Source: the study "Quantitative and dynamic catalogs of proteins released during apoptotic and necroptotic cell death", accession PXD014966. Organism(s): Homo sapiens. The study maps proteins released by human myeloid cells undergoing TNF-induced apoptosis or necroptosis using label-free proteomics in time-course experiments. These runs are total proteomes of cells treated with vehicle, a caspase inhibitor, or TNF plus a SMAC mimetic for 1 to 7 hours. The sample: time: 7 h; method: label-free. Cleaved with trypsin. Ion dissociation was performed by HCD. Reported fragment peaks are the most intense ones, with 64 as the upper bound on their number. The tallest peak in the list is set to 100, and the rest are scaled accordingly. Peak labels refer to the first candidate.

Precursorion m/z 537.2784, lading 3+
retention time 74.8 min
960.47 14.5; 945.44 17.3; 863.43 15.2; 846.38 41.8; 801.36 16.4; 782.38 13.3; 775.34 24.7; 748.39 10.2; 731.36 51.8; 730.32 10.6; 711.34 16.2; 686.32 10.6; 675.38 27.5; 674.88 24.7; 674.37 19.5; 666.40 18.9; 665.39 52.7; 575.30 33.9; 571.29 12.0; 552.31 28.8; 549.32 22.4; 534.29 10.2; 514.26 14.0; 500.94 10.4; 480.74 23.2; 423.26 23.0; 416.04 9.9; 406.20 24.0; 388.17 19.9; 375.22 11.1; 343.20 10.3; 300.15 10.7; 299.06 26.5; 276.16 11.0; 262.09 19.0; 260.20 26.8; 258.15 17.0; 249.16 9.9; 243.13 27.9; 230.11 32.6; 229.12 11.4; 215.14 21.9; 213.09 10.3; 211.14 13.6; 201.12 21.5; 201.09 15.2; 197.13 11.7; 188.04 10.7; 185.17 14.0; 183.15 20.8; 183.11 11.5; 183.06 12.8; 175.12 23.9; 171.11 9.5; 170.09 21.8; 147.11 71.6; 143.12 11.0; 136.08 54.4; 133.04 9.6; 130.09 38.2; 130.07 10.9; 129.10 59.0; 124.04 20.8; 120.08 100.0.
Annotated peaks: 147.11 is y1, 129.10 is y1-18, 136.08 is imm(Y), 665.39 is y5, 846.38 is b7, 130.09 is y1-17, 552.31 is y4, 675.38 is y11^2+ M+1, 260.20 is y2, 674.88 is y11^2+, 775.34 is b6, 406.20 is LEY internal, 423.26 is y3, 388.17 is b6^2+, 262.09 is b2, 945.44 is b8, 711.34 is b6-64, 514.26 is LRED internal, 782.38 is b7-64, 748.39 is y12^2+, 534.29 is y4-18
Best candidate: [Carbamidomethyl]-GM[Oxidation]LREDAVLEYLK 85%
Mods: carbamidomethylation on the N-terminus and oxidation on M2
Explained intensity: 43%
Bonds covered: 9 of 12
From protein: Moesin (MSN, P26038)
Residues: 181-193
Protein's organism: Homo sapiens